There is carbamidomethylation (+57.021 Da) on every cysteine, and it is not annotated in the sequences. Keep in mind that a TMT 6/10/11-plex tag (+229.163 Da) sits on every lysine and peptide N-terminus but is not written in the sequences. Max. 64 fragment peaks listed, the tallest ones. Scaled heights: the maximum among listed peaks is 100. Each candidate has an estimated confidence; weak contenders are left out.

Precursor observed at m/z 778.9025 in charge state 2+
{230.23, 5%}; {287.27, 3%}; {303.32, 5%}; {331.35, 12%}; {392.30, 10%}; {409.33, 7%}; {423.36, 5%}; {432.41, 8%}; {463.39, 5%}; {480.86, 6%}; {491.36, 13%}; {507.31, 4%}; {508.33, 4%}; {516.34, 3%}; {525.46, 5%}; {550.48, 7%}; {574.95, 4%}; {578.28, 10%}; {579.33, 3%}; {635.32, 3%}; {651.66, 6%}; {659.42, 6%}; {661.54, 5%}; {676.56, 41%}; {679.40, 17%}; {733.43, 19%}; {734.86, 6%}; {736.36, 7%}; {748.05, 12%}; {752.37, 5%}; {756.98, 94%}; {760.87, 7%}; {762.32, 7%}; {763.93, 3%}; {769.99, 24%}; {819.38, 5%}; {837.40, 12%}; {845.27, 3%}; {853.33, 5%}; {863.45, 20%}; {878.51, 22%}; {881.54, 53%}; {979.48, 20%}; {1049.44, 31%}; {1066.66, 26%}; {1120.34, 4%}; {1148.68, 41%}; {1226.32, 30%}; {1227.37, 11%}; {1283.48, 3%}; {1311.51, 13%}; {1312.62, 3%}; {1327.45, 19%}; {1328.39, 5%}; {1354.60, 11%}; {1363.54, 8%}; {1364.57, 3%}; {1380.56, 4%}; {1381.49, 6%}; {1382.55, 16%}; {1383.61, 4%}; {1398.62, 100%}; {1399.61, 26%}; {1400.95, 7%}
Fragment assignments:
409.33: y3 +YAR
508.33: y4 +V
676.56: y6 +PA
878.51: y8 +TT
979.48: y9 +T
1066.66: y10 +S
331.35: b1 +T
491.36: b2 +C
578.28: b3 +S
679.40: b4 +T
881.54: b6 +TT
1049.44: b8 +PA
1148.68: b9 +V
1311.51: b10 +Y
1382.55: b11 +A
392.30: y3-NH3
659.42: y6-NH3
661.54: b4-H2O
762.32: b5-H2O
863.45: b6-H2O
303.32: a1
463.39: a2
550.48: a3
752.37: a5
769.99: parent-H2O 2+
1312.62: b10 isotope
1383.61: b11 isotope
Candidates:
1. TCSTTTPAVYAR | near certain, 99%
Modifications: only the fixed ones; Theoretical neutral mass: 1555.7867 Da; Mass error: +2.4 ppm; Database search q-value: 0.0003; Protein's organism: Homo sapiens; Order not fixed by the main ion series: P7-A8

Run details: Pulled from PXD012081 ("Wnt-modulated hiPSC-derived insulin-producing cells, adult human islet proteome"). Sample organism: Homo sapiens. Experimental condition: run type: fraction series; material: hiPSC-derived pancreatic endocrine cells and adult pancreatic islets (mixed in TMT pool); extract: basic pH reversed-phase peptide fraction. The proteins were cleaved with trypsin. Which instrument and fragmentation? Orbitrap Fusion and CID. Low-resolution MS/MS; allow 0.5 m/z on fragment masses.